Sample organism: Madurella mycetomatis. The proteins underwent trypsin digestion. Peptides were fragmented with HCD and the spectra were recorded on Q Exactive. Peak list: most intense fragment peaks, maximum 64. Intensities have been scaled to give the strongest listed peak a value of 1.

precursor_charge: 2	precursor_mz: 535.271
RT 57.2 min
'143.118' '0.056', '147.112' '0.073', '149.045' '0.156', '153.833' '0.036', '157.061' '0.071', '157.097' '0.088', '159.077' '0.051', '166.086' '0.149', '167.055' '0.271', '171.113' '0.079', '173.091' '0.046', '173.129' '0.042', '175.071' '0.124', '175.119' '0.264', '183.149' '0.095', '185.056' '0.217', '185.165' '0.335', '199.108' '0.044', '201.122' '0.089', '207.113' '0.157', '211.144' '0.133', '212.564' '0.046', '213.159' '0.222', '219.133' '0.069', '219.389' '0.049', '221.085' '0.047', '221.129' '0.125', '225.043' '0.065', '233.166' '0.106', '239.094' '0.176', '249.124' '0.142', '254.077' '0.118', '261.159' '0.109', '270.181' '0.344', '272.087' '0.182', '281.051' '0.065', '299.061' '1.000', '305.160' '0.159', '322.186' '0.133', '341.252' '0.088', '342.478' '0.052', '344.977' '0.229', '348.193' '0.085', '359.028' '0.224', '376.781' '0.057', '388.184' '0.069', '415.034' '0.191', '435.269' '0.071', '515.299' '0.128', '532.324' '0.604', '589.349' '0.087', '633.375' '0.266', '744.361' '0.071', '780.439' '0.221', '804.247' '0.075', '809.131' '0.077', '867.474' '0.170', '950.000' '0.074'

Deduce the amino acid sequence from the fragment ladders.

The precursor appears at m/z 535.271 with charge 2+; its neutral mass is 1068.527 Da.

The y ions, taken from the C-terminus, build up from water plus a proton (19.018):
y1 175.119: +156.101 = R
y2 322.186: +147.067 = F
y3 435.269: +113.083 = L/I
y4 532.324: +97.055 = P
y5 633.375: +101.051 = T
y6 780.439: +147.064 = F
y7 867.474: +87.035 = S
Mass difference, last y ion to MH+: 202.06 = a gap consistent with A + M, or D + S

Reading, N- to C-terminus: [202.06 Da]SFTPLFR (unresolved stretches are given as masses). Each L may be isoleucine.

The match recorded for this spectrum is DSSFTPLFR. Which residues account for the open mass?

202.06 = DS (calculated 202.059)
Its calculated mass is 1068.524 Da, and the precursor gives 1068.527.

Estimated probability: 99%
Peak annotations: y4 at 532.324; y5 at 633.375; y1 at 175.119; y6 at 780.439; b2-H2O at 185.056; b3-H2O at 272.087; y7 at 867.474; y2-NH3 at 305.160; y2 at 322.186; y4-NH3 at 515.299; a2 at 175.071; y3 at 435.269